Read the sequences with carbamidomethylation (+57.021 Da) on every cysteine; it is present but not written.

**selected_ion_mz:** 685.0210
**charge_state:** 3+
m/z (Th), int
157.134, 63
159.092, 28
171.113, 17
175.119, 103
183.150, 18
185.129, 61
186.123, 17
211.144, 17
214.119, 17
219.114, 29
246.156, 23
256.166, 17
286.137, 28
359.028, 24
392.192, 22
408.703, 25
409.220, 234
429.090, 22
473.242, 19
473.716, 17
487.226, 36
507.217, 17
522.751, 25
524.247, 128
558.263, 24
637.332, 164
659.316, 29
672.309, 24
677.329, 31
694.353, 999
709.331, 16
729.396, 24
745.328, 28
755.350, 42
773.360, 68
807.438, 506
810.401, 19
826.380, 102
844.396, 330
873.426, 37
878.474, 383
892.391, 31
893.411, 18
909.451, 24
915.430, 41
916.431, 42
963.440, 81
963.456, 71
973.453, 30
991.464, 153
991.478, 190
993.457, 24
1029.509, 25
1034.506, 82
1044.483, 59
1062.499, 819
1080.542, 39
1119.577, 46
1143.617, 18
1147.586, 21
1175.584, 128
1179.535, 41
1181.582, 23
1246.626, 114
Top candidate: VGTHYNTAFALALGLDYAR
Confidence: 90%
Alternative assignments: VGTHYNTAFALALGIDYAR 10%
Leucine and isoleucine cannot be told apart here.
PTMs: none
Calculated mass: 2052.0429 Da
Matched intensity: 82%
Order taken from the database: V1-Y5
Ion assignments, assuming the first: 694.353: y6 | 1062.499: b10 | 807.438: y7 | 878.474: y8 | 844.396: b8 | 409.220: y3 | 637.332: y5 | 991.464: b9 | 1175.584: b11 | 524.247: y4 | 1246.626: b12 | 175.119: y1 | 826.380: b8-H2O | 1034.506: a10 | 773.360: b7 | 157.134: internal-AL-CO | 185.129: internal-AL | 1044.483: b10-H2O | 755.350: b7-H2O | 487.226: b9-H2O(2+) | 677.329: y6-NH3 | 973.453: b9-H2O | 219.114: internal-AF | 522.751: b10-H2O(2+) | 672.309: b6 | 558.263: b5 | 246.156: y2 | 392.192: y3-NH3 | 1147.586: a11 | 507.217: y4-NH3 | 171.113: internal-LG | 256.166: internal-ALA

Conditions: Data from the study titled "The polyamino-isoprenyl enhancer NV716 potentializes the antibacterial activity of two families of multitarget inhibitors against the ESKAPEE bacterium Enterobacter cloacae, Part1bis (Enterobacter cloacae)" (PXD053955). Species: Enterobacter cloacae. Proteolytic enzyme: trypsin. Instrument for these spectra: Q Exactive Plus. Peaks come from MaxQuant's processed lists, in which most multiply charged fragments are given as 1+.